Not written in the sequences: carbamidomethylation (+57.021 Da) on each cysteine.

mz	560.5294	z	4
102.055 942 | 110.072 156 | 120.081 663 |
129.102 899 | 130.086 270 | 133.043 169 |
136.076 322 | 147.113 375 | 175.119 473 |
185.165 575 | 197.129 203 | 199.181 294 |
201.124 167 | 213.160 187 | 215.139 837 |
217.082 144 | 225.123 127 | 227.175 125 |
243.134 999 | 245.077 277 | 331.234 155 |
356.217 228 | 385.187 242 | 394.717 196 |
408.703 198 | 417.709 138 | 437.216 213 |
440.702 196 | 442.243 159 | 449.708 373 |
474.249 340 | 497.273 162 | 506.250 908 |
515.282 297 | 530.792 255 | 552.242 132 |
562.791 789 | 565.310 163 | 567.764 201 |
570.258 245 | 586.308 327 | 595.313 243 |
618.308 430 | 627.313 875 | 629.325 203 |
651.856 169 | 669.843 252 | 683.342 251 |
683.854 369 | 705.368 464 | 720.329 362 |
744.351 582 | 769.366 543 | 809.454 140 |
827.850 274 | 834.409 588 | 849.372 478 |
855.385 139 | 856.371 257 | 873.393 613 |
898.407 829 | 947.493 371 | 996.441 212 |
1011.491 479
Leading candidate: DGKTLNDELEIIEGM(+15.99)KFDR (prob. 0.99)
Modified residues: oxidation on M15; Calculated mass: 2238.0838 Da; Error: +2.1 ppm; Matched intensity: 71%; Bonds covered: 12 of 18; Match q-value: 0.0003; From protein: 60 kDa heat shock protein, mitochondrial (HSPD1, P10809); Organism: Homo sapiens
Fragment ions:
| m/z | ion |
|---|---|
| 243.134 | internal-EL |
| 102.055 | immonium E |
| 506.250 | y8 2+ |
| 627.313 | y10 2+ |
| 215.139 | internal-TL |
| 898.407 | y7 |
| 562.791 | y9 2+ |
| 120.081 | immonium F |
| 873.393 | b8 |
| 834.409 | y7-CH4SO |
| 744.351 | b7 |
| 769.366 | y6 |
| 1011.491 | y8 |
| 175.119 | y1 |
| 705.368 | y6-CH4SO |
| 618.308 | y10-H2O 2+ |
| 449.708 | y7 2+ |
| 947.493 | y8-CH4SO |
| 683.854 | y11 2+ |
| 474.249 | y8-CH4SO 2+ |
| 515.282 | b5 |
| 199.181 | internal-II-CO |
| 245.077 | internal-DE |
| 856.371 | b8-NH3 |
| 530.792 | y9-CH4SO 2+ |
| 595.313 | y10-CH4SO 2+ |
| 385.187 | y6 2+ |
| 356.217 | internal-LEI |
| 437.216 | y3 |
| 629.325 | b6 |
| 197.129 | internal-TL-H2O |
| 440.702 | y7-H2O 2+ |
| 651.856 | y11-CH4SO 2+ |
| 565.310 | y4 |
| 497.273 | b5-H2O |
| 217.082 | internal-DE-CO |
| 855.385 | b8-H2O |
| 417.709 | y7-CH4SO 2+ |
| 225.123 | internal-EL-H2O |
| 227.175 | internal-II |

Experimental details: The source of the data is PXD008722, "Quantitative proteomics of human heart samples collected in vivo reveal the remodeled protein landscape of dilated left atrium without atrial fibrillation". Source organism: Homo sapiens. The digestion used trypsin. Measured on Q Exactive (HCD).